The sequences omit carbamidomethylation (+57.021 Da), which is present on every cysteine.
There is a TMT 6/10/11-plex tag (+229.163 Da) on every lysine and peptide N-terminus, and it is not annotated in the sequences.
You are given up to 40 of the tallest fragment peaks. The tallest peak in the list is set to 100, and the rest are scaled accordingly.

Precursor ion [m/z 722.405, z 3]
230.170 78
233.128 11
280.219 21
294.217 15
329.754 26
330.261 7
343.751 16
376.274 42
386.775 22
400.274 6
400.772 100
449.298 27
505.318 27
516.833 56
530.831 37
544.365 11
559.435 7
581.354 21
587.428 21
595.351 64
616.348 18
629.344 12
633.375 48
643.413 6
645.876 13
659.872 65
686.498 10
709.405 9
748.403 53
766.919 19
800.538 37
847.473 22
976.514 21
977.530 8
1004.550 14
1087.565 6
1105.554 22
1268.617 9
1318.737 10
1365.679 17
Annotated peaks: 376.274: y1 +K | 505.318: y2 +E | 633.375: y3 +Q | 748.403: y4 +D | 847.473: y5 +V | 976.514: y6 +E | 1105.554: y7 +E | 1268.617: y8 +Y | 1365.679: y9 +P | 587.428: b1 +K | 294.217: b1++ | 686.498: b2 +V | 343.751: b2++ | 800.538: b3 +N | 400.772: b3++ | 449.298: b4++ +P | 530.831: b5++ +Y | 595.351: b6++ +E | 1318.737: b7 +E | 659.872: b7++ | 709.405: b8++ +V | 766.919: b9++ +D | 616.348: y3-NH3 | 559.435: a1 | 230.170: tag ion
Peptide matches:
* KVNPYEEVDQEK (0.99)
Chemical formula: C88[13C]12H160N19[15N]3O30 | Calculated monoisotopic mass: 2164.1984 Da | Explained intensity: 77% | Cleavages seen: 11 of 11 | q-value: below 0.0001 | Organism: Homo sapiens | Observed mass: 2164.193 Da | Order taken from the database: none

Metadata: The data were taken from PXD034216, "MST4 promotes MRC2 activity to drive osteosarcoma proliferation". The sample material stems from Homo sapiens. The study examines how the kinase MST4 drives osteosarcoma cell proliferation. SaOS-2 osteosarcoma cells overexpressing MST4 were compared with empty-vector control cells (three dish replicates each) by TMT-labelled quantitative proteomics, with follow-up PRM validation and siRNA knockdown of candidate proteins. The sample: strain: SaOS-2; material: osteosarcoma cells; tmt mix: MST4 overexpression and empty vector control, three replicates each. The proteins underwent trypsin digestion. Tandem mass spectra were obtained on Orbitrap Fusion by means of HCD fragmentation.